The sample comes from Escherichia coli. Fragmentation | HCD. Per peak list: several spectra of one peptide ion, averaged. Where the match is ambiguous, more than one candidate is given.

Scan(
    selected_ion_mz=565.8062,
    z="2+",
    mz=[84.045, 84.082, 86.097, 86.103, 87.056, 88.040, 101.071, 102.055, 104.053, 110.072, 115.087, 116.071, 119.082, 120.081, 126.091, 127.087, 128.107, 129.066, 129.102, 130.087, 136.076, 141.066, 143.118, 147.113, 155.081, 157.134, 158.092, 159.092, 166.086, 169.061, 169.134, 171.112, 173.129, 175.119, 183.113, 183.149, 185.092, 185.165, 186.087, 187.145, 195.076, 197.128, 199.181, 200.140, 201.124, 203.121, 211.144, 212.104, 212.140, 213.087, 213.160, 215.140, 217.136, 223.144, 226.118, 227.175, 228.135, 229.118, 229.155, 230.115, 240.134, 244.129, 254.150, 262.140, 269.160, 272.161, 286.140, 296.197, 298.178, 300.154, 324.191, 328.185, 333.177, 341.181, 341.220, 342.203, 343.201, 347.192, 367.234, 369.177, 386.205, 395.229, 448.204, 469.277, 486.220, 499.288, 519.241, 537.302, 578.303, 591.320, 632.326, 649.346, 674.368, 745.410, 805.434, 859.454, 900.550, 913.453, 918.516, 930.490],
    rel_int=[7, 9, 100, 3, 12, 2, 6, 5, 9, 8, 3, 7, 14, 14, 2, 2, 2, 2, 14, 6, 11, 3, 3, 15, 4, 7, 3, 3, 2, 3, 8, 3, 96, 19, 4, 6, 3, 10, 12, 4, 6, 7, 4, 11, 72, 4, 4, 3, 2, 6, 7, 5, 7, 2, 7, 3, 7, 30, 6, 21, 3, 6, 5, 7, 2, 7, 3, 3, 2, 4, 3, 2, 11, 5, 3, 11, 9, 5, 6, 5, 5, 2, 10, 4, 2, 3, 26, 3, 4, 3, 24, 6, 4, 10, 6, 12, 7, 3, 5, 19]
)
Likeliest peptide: SLANLIADADK, high, 99%
Molecular formula: C48H83N13O18
Share of listed intensity explained: 57%
Order not fixed by the main ion series: S1-L2
Explained peaks:
84.082 K-NH3 immonium
86.097 L/I immonium
87.056 N immonium
88.040 D immonium
129.102 y1-H2O
130.087 y1-NH3
147.113 y1
158.092 int(AN-CO)
173.129 a2
183.113 b2-H2O
186.087 int(AN)
199.181 int(LI-CO)
200.140 int(NL-CO)
201.124 b2
227.175 int(LI)
228.135 int(NL)
244.129 y2-H2O
254.150 b3-H2O
262.140 y2
272.161 b3
300.154 int(IAD)
333.177 y3
341.220 int(NLI)
369.177 b4-NH3
386.205 b4
448.204 y4
499.288 b5
519.241 y5
632.326 y6
745.410 y7
859.454 y8
930.490 y9